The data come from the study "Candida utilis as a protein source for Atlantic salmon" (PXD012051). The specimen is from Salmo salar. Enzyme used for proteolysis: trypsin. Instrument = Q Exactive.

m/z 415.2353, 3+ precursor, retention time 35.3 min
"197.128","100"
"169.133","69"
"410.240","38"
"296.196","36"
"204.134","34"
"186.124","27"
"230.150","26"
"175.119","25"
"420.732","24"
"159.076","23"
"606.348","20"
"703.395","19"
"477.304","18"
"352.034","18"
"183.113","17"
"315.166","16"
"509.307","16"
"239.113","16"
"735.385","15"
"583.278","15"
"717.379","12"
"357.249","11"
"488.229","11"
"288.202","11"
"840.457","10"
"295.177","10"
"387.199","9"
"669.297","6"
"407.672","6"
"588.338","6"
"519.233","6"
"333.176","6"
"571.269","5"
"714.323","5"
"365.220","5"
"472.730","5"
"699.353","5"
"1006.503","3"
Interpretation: (+26)-VAVNVEETKTK [0.90]
Modifications: an acetaldehyde adduct on the N-terminus | Calculated mass: 1242.6820 Da | Mass error: +1.7 ppm | Share of listed intensity explained: 51% | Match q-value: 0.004 | Precursor neutral mass: 1242.684 Da | Order not shown by the fragments: V1-A2, T8-K11
Peak annotations: 169.133: a(2), 197.128: b(2), 230.150: y(2)-H2O, 296.196: b(3), 410.240: b(4), 477.304: y(4), 509.307: b(5), 588.338: y(5)-H2O, 606.348: y(5), 717.379: y(6)-H2O, 735.385: y(6)